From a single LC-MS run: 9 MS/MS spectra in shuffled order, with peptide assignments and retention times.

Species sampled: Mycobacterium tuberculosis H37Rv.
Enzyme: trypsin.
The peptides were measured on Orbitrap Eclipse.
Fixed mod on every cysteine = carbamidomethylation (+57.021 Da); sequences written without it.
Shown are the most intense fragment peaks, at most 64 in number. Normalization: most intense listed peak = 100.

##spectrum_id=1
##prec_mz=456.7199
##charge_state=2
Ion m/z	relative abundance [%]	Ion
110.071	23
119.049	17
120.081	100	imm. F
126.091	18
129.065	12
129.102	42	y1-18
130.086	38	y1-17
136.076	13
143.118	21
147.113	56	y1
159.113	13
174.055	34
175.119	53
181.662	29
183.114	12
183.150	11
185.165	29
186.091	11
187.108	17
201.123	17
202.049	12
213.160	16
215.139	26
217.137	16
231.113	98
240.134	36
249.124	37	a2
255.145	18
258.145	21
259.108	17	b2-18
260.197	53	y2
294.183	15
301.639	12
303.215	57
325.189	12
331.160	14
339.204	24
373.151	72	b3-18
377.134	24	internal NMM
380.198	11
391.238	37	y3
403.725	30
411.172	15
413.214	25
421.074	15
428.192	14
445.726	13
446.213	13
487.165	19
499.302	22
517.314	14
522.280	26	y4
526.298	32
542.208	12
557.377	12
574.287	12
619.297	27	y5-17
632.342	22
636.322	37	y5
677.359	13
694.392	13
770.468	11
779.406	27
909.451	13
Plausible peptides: {"EFNMMLK": "secure, 98%"}
Elution time: 74.2 minutes

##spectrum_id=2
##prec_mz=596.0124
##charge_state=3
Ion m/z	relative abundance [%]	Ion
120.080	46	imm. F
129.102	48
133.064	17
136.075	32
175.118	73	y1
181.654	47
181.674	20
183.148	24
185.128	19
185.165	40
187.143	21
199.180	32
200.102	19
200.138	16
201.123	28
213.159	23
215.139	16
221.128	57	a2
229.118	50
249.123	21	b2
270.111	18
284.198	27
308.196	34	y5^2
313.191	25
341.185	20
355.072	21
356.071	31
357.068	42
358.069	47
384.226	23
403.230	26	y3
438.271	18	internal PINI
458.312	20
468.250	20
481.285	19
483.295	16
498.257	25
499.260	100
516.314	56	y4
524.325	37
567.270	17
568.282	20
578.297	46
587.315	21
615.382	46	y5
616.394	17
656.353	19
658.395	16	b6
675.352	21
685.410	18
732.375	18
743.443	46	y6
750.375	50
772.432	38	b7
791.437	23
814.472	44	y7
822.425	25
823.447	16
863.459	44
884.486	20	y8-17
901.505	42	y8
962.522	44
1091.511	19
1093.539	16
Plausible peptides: {"TFAKPINISAQVLLDR": "secure, 99%"}
Elution time: 94.4 minutes

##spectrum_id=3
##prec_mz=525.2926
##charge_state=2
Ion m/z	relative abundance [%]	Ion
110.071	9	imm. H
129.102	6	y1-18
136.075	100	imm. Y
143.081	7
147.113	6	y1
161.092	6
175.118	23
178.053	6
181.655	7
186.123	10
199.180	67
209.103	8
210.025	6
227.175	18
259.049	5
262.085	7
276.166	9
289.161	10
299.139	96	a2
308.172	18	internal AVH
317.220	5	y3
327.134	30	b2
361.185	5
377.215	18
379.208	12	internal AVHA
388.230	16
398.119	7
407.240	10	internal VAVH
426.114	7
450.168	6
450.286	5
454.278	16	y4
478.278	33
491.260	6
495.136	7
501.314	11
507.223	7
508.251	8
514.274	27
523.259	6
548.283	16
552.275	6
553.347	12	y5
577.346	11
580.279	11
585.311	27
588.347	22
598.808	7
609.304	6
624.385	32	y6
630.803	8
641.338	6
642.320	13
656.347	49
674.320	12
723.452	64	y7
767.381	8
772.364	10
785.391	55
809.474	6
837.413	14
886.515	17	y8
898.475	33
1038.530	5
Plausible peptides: {"YYVAVHAVK": "secure, 99%"}
Further peaks fit a co-eluting peptide: ILSTGGM[Oxidation]LEAAHTTR/3 at m/z 525.27, with y1 175.12, b2 227.18, y2 276.17, y3 377.22, y4 514.27, y5 585.31, y6 656.35, y7 785.39, y8 898.48
Elution time: 46.6 minutes

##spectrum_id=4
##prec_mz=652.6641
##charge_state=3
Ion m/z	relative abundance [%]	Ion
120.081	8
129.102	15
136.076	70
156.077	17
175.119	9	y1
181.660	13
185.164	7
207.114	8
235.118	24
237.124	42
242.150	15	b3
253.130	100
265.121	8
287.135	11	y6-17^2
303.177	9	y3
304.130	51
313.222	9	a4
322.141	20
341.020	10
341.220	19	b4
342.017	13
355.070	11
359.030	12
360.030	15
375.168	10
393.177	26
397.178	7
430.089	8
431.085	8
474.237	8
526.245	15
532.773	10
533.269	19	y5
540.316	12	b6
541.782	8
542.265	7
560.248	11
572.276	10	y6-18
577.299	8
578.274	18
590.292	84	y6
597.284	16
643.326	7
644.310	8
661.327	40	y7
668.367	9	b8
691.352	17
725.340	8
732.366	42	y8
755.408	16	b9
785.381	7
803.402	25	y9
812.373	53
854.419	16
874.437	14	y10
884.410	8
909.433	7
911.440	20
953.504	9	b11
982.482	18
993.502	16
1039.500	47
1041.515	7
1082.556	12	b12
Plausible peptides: {"AGLVQAGASPTEAAAAGTEAGR": "secure, 99%"}
Further peaks fit a co-eluting peptide: TYGGAYIAMNSR/2 at m/z 652.31, with b2 265.12, b3 322.14, y5 578.27, y7 854.42, y9 982.48, y10 1039.50
Elution time: 60.4 minutes

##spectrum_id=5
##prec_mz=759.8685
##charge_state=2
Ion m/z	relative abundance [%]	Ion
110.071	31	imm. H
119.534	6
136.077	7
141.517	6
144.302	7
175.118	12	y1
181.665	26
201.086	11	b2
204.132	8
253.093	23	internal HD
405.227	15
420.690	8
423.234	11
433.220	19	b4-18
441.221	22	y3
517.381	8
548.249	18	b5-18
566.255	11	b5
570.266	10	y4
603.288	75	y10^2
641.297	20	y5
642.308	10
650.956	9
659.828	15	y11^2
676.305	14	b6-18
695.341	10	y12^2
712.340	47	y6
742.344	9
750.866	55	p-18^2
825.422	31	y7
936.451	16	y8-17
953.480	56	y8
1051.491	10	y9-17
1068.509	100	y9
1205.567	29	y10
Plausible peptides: {"EALHDQLAAEHER": "secure, 99%"}
Elution time: 35.9 minutes

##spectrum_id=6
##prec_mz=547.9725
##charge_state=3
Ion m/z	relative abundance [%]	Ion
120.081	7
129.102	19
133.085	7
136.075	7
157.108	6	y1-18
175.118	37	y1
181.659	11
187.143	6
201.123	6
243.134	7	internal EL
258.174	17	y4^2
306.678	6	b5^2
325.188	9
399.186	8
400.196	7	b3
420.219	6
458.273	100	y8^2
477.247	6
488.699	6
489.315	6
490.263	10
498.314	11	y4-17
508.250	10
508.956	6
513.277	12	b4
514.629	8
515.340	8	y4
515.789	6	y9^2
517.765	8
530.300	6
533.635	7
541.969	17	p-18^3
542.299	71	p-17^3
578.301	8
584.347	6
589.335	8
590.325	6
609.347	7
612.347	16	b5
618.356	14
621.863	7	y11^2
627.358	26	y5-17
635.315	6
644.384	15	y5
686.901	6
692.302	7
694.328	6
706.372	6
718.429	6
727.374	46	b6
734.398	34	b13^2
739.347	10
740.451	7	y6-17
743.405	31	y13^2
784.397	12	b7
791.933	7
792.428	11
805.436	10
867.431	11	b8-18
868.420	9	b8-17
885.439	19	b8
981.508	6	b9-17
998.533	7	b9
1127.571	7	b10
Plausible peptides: {"RNELVDGTIEAIRR": "secure, 99%"}
Elution time: 69.6 minutes

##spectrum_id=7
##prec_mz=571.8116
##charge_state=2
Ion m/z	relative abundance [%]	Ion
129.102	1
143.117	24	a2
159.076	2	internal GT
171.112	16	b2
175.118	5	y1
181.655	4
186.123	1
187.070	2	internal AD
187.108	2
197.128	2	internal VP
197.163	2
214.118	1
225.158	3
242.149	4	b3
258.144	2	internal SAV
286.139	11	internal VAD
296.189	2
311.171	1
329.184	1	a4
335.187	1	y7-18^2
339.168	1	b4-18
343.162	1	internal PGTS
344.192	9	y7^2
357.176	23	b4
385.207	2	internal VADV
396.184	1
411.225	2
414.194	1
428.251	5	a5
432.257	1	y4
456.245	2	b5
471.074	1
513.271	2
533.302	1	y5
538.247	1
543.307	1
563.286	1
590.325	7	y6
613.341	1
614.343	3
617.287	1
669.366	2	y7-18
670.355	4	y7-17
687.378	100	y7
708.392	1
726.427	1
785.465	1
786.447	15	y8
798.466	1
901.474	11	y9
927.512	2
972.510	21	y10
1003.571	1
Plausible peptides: {"AVADVPGTSAVR": "secure, 99%"}
Elution time: 48.9 minutes

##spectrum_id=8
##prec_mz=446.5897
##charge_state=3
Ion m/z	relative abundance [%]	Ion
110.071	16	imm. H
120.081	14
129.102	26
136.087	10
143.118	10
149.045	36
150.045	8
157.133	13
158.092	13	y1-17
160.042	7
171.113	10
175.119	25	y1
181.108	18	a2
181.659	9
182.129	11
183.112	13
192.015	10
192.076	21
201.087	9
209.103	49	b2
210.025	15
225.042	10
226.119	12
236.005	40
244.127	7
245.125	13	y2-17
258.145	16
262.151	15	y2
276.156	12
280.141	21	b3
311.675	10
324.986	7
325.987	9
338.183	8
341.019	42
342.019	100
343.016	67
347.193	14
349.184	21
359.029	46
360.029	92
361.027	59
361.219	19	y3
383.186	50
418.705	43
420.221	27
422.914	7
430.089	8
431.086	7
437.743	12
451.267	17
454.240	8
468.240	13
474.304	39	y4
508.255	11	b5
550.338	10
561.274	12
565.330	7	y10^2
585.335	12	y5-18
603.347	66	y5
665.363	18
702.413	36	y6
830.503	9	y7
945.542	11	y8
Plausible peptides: {"AHALDKVELVSR": "secure, 99%"}
Elution time: 49.7 minutes

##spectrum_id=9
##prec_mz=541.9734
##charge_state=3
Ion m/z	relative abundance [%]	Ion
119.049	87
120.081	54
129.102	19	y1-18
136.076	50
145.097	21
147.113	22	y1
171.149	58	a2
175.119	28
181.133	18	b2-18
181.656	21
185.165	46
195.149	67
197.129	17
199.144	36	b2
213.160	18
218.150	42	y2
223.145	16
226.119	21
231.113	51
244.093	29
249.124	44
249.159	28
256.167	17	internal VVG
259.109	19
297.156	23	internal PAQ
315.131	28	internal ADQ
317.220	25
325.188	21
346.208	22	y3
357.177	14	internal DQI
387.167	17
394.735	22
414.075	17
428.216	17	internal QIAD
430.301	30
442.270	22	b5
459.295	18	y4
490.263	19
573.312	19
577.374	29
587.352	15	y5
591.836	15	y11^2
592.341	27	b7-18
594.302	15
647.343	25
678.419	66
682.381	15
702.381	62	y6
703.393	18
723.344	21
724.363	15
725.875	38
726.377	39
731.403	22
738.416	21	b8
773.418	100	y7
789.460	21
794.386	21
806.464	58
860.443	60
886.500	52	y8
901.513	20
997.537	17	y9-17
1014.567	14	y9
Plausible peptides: {"VVVGSPAQIADQIQAK": "secure, 99%"}
Elution time: 82.9 minutes